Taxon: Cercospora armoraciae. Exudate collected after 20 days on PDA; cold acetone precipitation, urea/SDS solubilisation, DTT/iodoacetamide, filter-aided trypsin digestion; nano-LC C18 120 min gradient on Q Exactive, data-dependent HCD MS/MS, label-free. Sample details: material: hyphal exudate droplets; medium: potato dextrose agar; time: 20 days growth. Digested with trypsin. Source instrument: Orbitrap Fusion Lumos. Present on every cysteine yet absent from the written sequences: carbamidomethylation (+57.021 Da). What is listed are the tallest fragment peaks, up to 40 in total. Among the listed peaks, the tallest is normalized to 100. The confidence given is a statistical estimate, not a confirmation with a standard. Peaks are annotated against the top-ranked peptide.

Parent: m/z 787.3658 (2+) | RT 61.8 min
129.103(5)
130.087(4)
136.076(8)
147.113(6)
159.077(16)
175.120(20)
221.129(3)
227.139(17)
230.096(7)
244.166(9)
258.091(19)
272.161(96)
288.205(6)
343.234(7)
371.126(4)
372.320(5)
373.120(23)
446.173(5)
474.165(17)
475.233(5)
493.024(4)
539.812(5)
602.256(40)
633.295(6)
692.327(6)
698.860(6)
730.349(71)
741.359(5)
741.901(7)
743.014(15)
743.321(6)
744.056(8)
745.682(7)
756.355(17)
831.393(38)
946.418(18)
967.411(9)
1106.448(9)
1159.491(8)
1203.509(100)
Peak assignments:
175.120: y1 +R
475.233: y5
633.295: y7 +GT
730.349: y8 +P
831.393: y9 +T
946.418: y10 +D
1106.448: y11 +C
1203.509: y12 +P
602.256: y12^2+
159.077: b2 +TG
272.161: b3 +L
244.166: a3
230.096: int(PC-28)
258.091: int(PC)
373.120: int(PCD)
474.165: int(PCDT)
Call: TGLVPCDTPGTAGGDR (0.99)
Formula: C63H104N20O25S
Error: -2.0 ppm
Cleavages seen: 10 of 15
Protein match: Ecp2 effector protein-like domain-containing protein (CKM354_001128400, A0A9P3CWS1)
Protein positions: 130-145
Peptide ends: one end was not made by the enzyme
Order taken from the database: T1-G2, G10-T11, A12-D15